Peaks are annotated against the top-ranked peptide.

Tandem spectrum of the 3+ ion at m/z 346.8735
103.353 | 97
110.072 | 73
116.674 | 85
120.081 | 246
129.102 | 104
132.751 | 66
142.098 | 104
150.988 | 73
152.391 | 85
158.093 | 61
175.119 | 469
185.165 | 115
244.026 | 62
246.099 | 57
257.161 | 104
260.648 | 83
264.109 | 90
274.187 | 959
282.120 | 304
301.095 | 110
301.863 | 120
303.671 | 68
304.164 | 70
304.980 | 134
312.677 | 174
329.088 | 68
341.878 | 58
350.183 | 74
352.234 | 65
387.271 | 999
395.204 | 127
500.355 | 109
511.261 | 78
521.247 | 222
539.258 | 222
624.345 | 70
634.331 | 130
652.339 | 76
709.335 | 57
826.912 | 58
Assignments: 175.119 [y1], 274.187 [y2], 387.271 [y3], 500.355 [y4], 282.120 [b3], 395.204 [b4], 539.258 [b6], 652.339 [b7], 158.093 [y1-NH3], 257.161 [y2-NH3], 264.109 [b3-H2O], 521.247 [b6-H2O], 634.331 [b7-H2O], 511.261 [a6], 624.345 [a7], 110.072 [imm H]
Proposed peptides:
1. GSHIGSLLVR (secure, 99%)
Mods: none; Monoisotopic mass: 1037.5982 Da; Mass error: +0.5 ppm; Cleavages seen: 6 of 9; Protein: MAM and LDL-receptor class A domain-containing protein 1 (MALRD1, A0A2B4S394); Protein positions: 7748-7757; Residues the ladder does not order: G1-H3, G5-S6

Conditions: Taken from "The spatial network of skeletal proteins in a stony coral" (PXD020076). The sample was taken from Stylophora pistillata. Experimental condition: material: skeleton (cleaned skeletal powder); treatment: BS3 cross-linking; extract: EDTA-soluble skeletal organic matrix. Peptides were generated by digestion with trypsin. Instrument: Q Exactive HF.